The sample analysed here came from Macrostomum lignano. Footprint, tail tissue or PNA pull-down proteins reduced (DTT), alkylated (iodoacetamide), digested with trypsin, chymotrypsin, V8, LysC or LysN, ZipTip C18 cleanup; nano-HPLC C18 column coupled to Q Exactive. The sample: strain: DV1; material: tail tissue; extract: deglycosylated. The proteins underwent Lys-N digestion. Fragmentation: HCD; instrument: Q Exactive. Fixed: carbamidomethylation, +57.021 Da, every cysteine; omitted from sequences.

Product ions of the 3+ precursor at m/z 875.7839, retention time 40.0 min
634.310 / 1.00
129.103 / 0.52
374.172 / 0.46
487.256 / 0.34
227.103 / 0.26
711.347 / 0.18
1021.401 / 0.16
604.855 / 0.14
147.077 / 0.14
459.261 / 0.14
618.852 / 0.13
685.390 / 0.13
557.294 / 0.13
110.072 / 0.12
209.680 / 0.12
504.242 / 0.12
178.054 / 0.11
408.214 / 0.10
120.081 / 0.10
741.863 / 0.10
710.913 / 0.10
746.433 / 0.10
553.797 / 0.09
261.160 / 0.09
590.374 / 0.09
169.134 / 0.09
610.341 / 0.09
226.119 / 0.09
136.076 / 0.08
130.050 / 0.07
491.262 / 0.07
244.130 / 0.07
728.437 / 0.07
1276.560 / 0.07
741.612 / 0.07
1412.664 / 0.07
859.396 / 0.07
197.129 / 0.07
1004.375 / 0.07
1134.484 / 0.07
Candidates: {"KDLEAKPVAGNILAAINCDQKDNQ": "90%"}
PTMs: only the fixed ones
Calculated monoisotopic mass: 2624.3228 Da
Share of listed intensity explained: 38%
Bonds covered: 11 of 23
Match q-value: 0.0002
Neutral mass: 2624.330 Da
Explained peaks:
634.310 / 1.00 (n/a)
129.103 / 0.52 (n/a)
374.172 / 0.46 (y6²⁺)
487.256 / 0.34 (n/a)
227.103 / 0.26 (b2-NH3)
711.347 / 0.18 (n/a)
1021.401 / 0.16 (y8)
604.855 / 0.14 (n/a)
147.077 / 0.14 (y1)
459.261 / 0.14 (n/a)
618.852 / 0.13 (b12²⁺)
685.390 / 0.13 (b6)
557.294 / 0.13 (b5)
110.072 / 0.12 (n/a)
209.680 / 0.12 (n/a)
504.242 / 0.12 (y4)
178.054 / 0.11 (n/a)
408.214 / 0.10 (n/a)
120.081 / 0.10 (n/a)
741.863 / 0.10 (n/a)
710.913 / 0.10 (b14²⁺)
746.433 / 0.10 (b15²⁺)
553.797 / 0.09 (b11-NH3²⁺)
261.160 / 0.09 (n/a)
590.374 / 0.09 (n/a)
169.134 / 0.09 (n/a)
610.341 / 0.09 (b12-NH3²⁺)
226.119 / 0.09 (b2-H2O)
136.076 / 0.08 (n/a)
130.050 / 0.07 (y1-NH3)
491.262 / 0.07 (n/a)
244.130 / 0.07 (b2)
728.437 / 0.07 (n/a)
1276.560 / 0.07 (y11)
741.612 / 0.07 (n/a)
1412.664 / 0.07 (n/a)
859.396 / 0.07 (n/a)
197.129 / 0.07 (n/a)
1004.375 / 0.07 (y8-NH3)
1134.484 / 0.07 (y9)